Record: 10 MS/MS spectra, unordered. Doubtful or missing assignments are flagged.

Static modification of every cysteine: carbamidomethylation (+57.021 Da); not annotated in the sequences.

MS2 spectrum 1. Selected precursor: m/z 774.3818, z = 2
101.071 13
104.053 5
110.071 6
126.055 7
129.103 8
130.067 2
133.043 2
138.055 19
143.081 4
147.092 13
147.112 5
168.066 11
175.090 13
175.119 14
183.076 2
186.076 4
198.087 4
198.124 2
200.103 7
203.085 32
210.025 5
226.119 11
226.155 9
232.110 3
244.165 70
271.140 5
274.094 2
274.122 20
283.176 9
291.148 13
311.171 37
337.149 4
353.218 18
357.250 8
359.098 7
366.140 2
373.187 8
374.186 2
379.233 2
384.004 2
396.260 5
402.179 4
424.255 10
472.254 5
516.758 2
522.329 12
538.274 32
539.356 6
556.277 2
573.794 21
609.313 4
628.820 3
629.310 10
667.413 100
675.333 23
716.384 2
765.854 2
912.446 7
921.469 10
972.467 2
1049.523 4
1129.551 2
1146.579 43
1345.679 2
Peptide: MAAQPQFVHPEHR
P(correct): 99%
Alternatives: none found
Explained intensity: 39%; Neutral mass: 1546.749 Da
Assigned peaks:
101.071 → immonium Q
104.053 → immonium M
110.071 → immonium H
175.090 → a2
175.119 → y1
203.085 → b2
271.140 → int. AAQ
274.122 → b3
373.187 → int. PQF
374.186 → a4
402.179 → b4
472.254 → int. PQFV
516.758 → y8-NH3++
538.274 → y4
573.794 → y9++
609.313 → int. PQFVH
628.820 → y10-H2O++
629.310 → y10-NH3++
675.333 → y5
921.469 → y7
1049.523 → y8
1129.551 → y9-NH3
1146.579 → y9
1345.679 → y11

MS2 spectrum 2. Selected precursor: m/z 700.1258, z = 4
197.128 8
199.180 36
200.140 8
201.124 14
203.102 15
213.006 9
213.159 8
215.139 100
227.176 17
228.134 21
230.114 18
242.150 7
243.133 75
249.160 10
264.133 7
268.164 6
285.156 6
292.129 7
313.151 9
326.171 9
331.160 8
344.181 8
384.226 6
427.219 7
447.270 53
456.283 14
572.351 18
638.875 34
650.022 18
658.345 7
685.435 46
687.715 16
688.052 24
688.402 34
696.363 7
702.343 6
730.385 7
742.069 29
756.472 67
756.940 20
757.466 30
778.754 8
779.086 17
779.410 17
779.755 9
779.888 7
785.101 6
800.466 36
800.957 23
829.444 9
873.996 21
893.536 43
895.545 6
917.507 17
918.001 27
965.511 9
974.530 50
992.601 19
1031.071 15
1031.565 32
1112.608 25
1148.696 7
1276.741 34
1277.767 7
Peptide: LETTQYLNSFSHVGAGVVHAINAIVR with an M+1 precursor
P(correct): 90%
Alternatives: none found
Explained intensity: 74%; Neutral mass: 2796.474 Da (M+1 peak)
Assigned peaks:
200.140 → int. LN-CO
203.102 → int. TT
213.159 → int. IV
215.139 → a2
228.134 → int. LN
230.114 → int. TQ
243.133 → b2
264.133 → int. QY-CO
285.156 → int. VGAG
292.129 → int. QY
313.151 → int. TTQ-H2O
326.171 → b3-H2O
331.160 → int. TTQ
344.181 → b3
427.219 → b4-H2O
447.270 → y8++
572.351 → y5
638.875 → y13++
650.022 → y19+++
685.435 → y6
687.715 → y20+++
688.052 → y20+++ M+1
742.069 → y21+++
756.472 → y7
756.940 → y15++
800.466 → y16++
873.996 → y17++
893.536 → y8
917.507 → y18++
918.001 → y18++ M+1
974.530 → y19++
992.601 → y9
1031.071 → y20++
1031.565 → y20++ M+1
1112.608 → y21++
1148.696 → y11
1276.741 → y13

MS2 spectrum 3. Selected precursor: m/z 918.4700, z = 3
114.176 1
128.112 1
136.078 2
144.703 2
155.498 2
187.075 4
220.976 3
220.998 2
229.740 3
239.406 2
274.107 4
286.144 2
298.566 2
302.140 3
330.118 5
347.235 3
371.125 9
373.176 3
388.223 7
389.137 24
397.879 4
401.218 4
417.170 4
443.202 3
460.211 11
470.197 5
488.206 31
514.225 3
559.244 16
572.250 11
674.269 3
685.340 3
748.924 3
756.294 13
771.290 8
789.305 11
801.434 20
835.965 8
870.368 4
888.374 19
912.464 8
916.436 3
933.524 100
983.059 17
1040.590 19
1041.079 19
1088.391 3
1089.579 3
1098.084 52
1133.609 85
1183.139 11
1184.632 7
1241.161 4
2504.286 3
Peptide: ADSDVADDVPVAQ(+0.98)ETVQVIPGSKLLW
P(correct): 50%
Alternatives: ADSDVADDVPVAQETVQ(+0.98)VIPGSKLLW, probability 40%
Positional isomers that this scan does not fully resolve.
Neutral mass: 2752.388 Da
Assigned peaks under the best match:
187.075 → b2
274.107 → b3
286.144 → int. DVA
302.140 → int. SDV
371.125 → b4-H2O
373.176 → int. SDVA
389.137 → b4
417.170 → int. DSDV
460.211 → a5
470.197 → b5-H2O
488.206 → b5
559.244 → b6
674.269 → b7
771.290 → b8-H2O
789.305 → b8
870.368 → b9-H2O
888.374 → b9
912.464 → parent-H2O+++
933.524 → y17++
983.059 → y18++
1040.590 → y19++
1089.579 → y20-NH3++
1098.084 → y20++
1133.609 → y21++
1183.139 → y22++

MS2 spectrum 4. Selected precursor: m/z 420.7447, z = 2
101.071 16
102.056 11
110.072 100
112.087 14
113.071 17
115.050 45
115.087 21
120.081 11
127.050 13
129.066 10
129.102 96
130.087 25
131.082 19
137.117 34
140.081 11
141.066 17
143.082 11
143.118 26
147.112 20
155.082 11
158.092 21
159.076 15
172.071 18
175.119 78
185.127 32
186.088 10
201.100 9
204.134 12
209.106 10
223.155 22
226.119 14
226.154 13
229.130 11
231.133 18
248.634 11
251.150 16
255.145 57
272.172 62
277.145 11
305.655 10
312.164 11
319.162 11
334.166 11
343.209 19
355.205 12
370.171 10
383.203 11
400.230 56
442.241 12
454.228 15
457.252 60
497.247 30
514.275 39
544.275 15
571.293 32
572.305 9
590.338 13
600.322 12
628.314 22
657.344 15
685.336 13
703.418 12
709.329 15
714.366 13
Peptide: RLGGGGAPR
P(correct): 99%
Alternatives: none found
Explained intensity: 37%; Neutral mass: 839.475 Da
Assigned peaks:
112.087 → immonium R-NH3
158.092 → y1-NH3
172.071 → int. GGG
175.119 → y1
186.088 → int. GGA
226.119 → int. GAP
229.130 → y5++
255.145 → y2-NH3
272.172 → y2
343.209 → y3
383.203 → y4-NH3
400.230 → y4
457.252 → y5
497.247 → y6-NH3
514.275 → y6
571.293 → y7

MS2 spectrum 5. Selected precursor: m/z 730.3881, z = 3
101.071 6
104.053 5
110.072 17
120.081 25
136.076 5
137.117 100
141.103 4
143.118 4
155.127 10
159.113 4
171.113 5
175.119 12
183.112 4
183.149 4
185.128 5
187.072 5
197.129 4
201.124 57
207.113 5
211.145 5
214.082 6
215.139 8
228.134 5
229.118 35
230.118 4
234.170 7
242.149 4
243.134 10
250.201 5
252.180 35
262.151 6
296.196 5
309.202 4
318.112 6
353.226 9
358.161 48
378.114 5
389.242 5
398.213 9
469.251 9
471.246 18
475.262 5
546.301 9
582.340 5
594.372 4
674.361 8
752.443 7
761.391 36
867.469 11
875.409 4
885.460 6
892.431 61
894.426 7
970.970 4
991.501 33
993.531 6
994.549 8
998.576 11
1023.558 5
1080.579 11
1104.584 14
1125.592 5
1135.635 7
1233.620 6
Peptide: ETGVEVKDVKLVMSQANVSR
P(correct): 90%
Alternatives: none found
Explained intensity: 25%; Neutral mass: 2188.142 Da
Assigned peaks:
101.071 → immonium Q
104.053 → immonium M
175.119 → y1
262.151 → y2
475.262 → y4
546.301 → y5
674.361 → y6
761.391 → y7
875.409 → y8-NH3
892.431 → y8
991.501 → y9
1104.584 → y10

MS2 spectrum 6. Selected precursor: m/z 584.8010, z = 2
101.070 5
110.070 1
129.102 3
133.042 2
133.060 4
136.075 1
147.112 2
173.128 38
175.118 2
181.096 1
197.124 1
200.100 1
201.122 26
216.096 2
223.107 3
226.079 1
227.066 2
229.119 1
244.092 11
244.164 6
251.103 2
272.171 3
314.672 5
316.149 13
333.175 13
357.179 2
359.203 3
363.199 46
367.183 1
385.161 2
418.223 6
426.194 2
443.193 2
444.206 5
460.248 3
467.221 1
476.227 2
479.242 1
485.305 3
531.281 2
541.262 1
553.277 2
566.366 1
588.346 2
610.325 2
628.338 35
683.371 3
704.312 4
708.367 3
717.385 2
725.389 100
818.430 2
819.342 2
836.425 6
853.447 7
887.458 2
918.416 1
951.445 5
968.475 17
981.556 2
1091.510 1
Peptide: SLDQPPATSPR
P(correct): 99%
Alternatives: none found
Explained intensity: 81%; Neutral mass: 1167.587 Da
Assigned peaks:
101.070 → immonium Q
173.128 → a2
175.118 → y1
201.122 → b2
216.096 → int. DQ-CO
229.119 → int. LD
244.092 → int. DQ
272.171 → y2
314.672 → y6++
316.149 → b3
359.203 → y3
363.199 → y7++
418.223 → y8-H2O++
426.194 → b4-H2O
444.206 → b4
460.248 → y4
476.227 → y9-NH3++
531.281 → y5
541.262 → b5
610.325 → y6-H2O
628.338 → y6
708.367 → y7-NH3
725.389 → y7
836.425 → y8-NH3
853.447 → y8
951.445 → y9-NH3
968.475 → y9

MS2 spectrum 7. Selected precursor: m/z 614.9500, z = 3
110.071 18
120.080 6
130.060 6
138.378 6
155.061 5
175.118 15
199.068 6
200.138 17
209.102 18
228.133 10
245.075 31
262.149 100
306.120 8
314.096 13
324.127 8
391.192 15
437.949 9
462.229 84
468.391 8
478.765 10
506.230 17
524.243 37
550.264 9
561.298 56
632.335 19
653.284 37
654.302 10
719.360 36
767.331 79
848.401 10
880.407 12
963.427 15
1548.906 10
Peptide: HADSLENIDESAVAESR
P(correct): 99%
Alternatives: none found
Explained intensity: 87%; Neutral mass: 1841.828 Da
Assigned peaks:
110.071 → immonium H
175.118 → y1
200.138 → int. NI-CO
209.102 → b2
228.133 → int. NI
245.075 → int. DE
262.149 → y2
306.120 → b3-H2O
324.127 → b3
391.192 → y3
462.229 → y4
506.230 → b5-H2O
524.243 → b5
561.298 → y5
632.335 → y6
653.284 → b6
719.360 → y7
767.331 → b7
848.401 → y8
880.407 → b8
963.427 → y9

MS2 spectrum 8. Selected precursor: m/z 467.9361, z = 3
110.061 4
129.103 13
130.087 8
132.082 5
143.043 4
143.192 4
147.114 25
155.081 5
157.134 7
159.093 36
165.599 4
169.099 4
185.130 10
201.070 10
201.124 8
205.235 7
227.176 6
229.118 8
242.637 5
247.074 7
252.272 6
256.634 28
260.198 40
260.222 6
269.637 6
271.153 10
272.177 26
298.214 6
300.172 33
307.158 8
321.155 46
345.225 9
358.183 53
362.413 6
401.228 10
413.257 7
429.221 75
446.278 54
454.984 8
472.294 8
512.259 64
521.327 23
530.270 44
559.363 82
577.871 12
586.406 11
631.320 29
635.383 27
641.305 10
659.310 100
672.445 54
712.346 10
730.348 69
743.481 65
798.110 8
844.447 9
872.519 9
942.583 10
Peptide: RNSATEALLWLK
P(correct): 99%
Alternatives: none found
Explained intensity: 82%; Neutral mass: 1400.786 Da
Assigned peaks:
129.103 → y1-H2O
130.087 → y1-NH3
147.114 → y1
157.134 → int. AL-CO
159.093 → immonium W
185.130 → int. AL
227.176 → int. LL
256.634 → b5-H2O++
260.198 → y2
271.153 → b2
272.177 → int. LW-CO
298.214 → int. ALL
300.172 → int. LW
321.155 → b6-H2O++
358.183 → b3
401.228 → a4
413.257 → int. LLW
429.221 → b4
446.278 → y3
512.259 → b5-H2O
530.270 → b5
559.363 → y4
631.320 → a6
641.305 → b6-H2O
659.310 → b6
672.445 → y5
712.346 → b7-H2O
730.348 → b7
743.481 → y6
872.519 → y7

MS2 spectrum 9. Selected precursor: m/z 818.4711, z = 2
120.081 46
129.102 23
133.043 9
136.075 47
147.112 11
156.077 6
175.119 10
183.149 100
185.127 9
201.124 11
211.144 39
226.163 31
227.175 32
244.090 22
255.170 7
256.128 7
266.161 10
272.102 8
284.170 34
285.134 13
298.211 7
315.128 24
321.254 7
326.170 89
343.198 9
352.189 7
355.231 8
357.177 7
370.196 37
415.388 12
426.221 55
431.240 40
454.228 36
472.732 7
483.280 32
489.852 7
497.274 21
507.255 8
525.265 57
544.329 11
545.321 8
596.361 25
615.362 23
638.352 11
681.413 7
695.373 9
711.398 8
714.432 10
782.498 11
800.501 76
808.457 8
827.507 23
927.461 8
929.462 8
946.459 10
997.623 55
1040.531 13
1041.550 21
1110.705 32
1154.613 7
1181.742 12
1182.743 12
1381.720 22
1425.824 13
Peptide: PLDQAIGLLVAIFHK with an M+1 precursor
P(correct): 90%
Alternatives: none found
Explained intensity: 58%; Neutral mass: 1634.928 Da (M+1 peak)
Assigned peaks:
120.081 → immonium F
129.102 → y1-H2O
147.112 → y1
183.149 → a2
185.127 → int. AI
211.144 → b2
227.175 → int. LL
266.161 → y2-H2O
284.170 → y2
285.134 → int. FH
315.128 → int. DQA
326.170 → b3
357.177 → int. LDQ
431.240 → y3
454.228 → b4
497.274 → a5
507.255 → b5-H2O
525.265 → b5
544.329 → y4
615.362 → y5
638.352 → b6
695.373 → b7
714.432 → y6
808.457 → b8
827.507 → y7
997.623 → y9
1110.705 → y10
1181.742 → y11
1182.743 → y11 M+1

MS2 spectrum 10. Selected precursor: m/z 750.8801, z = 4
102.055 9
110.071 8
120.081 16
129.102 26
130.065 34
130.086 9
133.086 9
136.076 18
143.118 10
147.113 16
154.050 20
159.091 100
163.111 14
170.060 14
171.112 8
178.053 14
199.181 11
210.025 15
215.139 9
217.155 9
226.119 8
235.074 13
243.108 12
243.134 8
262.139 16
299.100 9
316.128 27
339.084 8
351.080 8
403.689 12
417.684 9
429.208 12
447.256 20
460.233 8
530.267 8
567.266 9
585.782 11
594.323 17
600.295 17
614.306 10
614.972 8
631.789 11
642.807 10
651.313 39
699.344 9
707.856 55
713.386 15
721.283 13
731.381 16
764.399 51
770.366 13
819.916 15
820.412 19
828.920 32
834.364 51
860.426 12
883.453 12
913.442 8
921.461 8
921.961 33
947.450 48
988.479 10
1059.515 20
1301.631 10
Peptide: ARSMGGKEDLIWELLNQAQEHFGKDK
P(correct): 99%
Alternatives: none found
Explained intensity: 58%; Neutral mass: 2999.491 Da
Assigned peaks:
102.055 → immonium E
110.071 → immonium H
120.081 → immonium F
129.102 → y1-H2O
130.086 → y1-NH3
147.113 → y1
159.091 → immonium W
215.139 → int. EL-CO
243.108 → int. NQ
243.134 → int. EL
262.139 → y2
316.128 → int. WE
447.256 → y4
530.267 → y9++
585.782 → y10-NH3++
594.323 → y5
614.972 → y15+++
642.807 → y11-NH3++
651.313 → y11++
699.344 → y12-NH3++
707.856 → y12++
731.381 → y6
764.399 → y13++
819.916 → y14-H2O++
820.412 → y14-NH3++
828.920 → y14++
860.426 → y7
913.442 → y15-NH3++
921.961 → y15++
988.479 → y8
1059.515 → y9
1301.631 → y11

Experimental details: The sample is from Homo sapiens. Fragmentation by HCD.